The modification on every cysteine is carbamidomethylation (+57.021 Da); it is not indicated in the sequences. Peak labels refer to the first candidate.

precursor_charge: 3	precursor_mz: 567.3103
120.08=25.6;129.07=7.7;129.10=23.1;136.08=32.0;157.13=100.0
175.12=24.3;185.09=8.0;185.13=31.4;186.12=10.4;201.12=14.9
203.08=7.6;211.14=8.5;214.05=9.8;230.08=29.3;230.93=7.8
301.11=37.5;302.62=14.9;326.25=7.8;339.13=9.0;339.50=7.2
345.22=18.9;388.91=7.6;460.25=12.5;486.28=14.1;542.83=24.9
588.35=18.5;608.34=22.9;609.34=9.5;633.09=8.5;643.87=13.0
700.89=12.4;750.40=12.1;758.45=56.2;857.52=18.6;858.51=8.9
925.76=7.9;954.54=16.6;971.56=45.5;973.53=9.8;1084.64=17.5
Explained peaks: 157.13 -> a2, 175.12 -> y1, 185.13 -> b2, 203.08 -> int. AM, 230.08 -> int. DN, 301.11 -> int. DNA, 345.22 -> y3, 460.25 -> y4, 486.28 -> y9^2, 542.83 -> y10^2, 588.35 -> y5, 608.34 -> y11^2, 643.87 -> y12^2, 700.89 -> y13^2, 758.45 -> y7, 857.52 -> y8, 954.54 -> y9-NH3, 971.56 -> y9, 1084.64 -> y10
Proposed peptide: ALDNAMLNVGLKDVAR (near certain, 99%)
Modifications: none | Share of listed intensity explained: 68% | Cleavages seen: 12 of 15 | Protein's organism: Aspergillus brasiliensis | Measured neutral mass: 1698.909 Da | Residues whose order the peaks leave open: A1-L2, G10-L11, V14-A15

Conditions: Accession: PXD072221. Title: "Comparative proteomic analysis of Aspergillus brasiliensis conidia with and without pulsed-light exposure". The sample was prepared from Aspergillus brasiliensis CBS 101740. Proteins briefly migrated in SDS-PAGE, excised as a single band, cysteines alkylated, trypsin digested; label-free LC-MS/MS on a Q Exactive HF. The sample: strain: CBS 101740; material: conidia; treatment: untreated control; dose: 0 J/cm2. Digestion enzyme: trypsin. The spectra were recorded on Q Exactive HF.